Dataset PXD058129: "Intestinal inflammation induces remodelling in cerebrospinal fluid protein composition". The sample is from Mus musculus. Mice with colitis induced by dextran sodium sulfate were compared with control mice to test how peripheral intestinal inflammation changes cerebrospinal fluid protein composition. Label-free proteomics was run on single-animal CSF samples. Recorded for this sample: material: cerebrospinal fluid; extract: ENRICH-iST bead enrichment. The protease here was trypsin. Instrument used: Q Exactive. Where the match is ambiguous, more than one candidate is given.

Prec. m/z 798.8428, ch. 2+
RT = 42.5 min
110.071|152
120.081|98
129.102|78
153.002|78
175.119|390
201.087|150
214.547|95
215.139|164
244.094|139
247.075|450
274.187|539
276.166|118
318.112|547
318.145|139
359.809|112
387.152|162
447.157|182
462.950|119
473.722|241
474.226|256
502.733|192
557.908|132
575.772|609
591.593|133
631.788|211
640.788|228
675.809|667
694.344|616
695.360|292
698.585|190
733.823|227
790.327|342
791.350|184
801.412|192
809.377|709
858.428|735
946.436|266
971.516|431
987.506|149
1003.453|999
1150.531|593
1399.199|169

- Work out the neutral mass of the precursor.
  1595.671 Da. Working: subtract the proton mass 1.00728 from the m/z, then multiply by 2.

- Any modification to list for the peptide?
  No, there is none to report.

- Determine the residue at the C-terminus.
  R = arginine.

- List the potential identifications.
  MDAEFGHDSGFEVR [almost certain, 99%]

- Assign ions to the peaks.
  y1 at 175.119; y2 at 274.187; y6 at 694.344; y7 at 809.377; y8 at 946.436; y8^2 at 473.722; y9 at 1003.453; y10 at 1150.531; y10^2 at 575.772; y12^2 at 675.809; b2 at 247.075; b3 at 318.112; b4 at 447.157; precursor-NH3^2 at 790.327; internal AE at 201.087; H immonium at 110.071; F immonium at 120.081; y8^2 M+1 at 474.226

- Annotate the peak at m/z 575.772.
  Identity of m/z 575.772: y10^2 - the last 10 residues (FGHDSGFEVR), charge 2+.